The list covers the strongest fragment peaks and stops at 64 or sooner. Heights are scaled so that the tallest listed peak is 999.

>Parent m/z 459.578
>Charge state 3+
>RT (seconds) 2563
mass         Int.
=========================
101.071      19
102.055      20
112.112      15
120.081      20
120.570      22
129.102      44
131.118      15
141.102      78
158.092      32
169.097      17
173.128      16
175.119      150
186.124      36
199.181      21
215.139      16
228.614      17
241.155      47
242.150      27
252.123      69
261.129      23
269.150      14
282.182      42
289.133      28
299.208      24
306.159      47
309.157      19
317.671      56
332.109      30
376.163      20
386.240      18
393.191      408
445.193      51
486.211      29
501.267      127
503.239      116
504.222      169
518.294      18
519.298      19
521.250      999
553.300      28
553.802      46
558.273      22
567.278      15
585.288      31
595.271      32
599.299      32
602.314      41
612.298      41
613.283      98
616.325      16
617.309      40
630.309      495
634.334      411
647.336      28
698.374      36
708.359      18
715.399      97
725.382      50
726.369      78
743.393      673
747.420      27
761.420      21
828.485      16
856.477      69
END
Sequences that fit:
#1 (+57.02)-KLSDELLQSMR (medium, 65%)
#2 K(+57.02)LSDELLQSMR (very low, 25%)
The doubt is over which residue is modified.
From protein: Chromosome condensation protein dpy-27 (dpy-27, P48996); Residues: 493-503; Organism: Caenorhabditis elegans; Neutral mass: 1375.712 Da
Fragment matches (first sequence):
Imm-Q 101.071
Imm-E 102.055
b(2)-H2O^2+ 141.102
y(1)-NH3 158.092
y(1) 175.119
b(1) 186.124
internal LQ 242.150
y(4)-H2O^2+ 252.123
y(4)^2+ 261.129
b(2)-NH3 282.182
y(2)-NH3 289.133
b(2) 299.208
y(2) 306.159
y(5)-NH3^2+ 309.157
y(5)^2+ 317.671
internal SDE 332.109
y(3)-NH3 376.163
b(3) 386.240
y(3) 393.191
internal LSDE 445.193
b(4) 501.267
y(4)-H2O 503.239
y(4)-NH3 504.222
y(4) 521.250
a(5) 602.314
b(5)-H2O 612.298
b(5)-NH3 613.283
y(5)-H2O 616.325
y(5)-NH3 617.309
b(5) 630.309
y(5) 634.334
a(6) 715.399
b(6)-H2O 725.382
b(6)-NH3 726.369
b(6) 743.393
y(6) 747.420
a(7) 828.485
b(7) 856.477

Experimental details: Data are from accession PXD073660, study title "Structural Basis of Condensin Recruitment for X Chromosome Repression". The sample analysed here came from Caenorhabditis elegans. The proteins had been digested by trypsin. Mass spectrometer used: Orbitrap Ascend.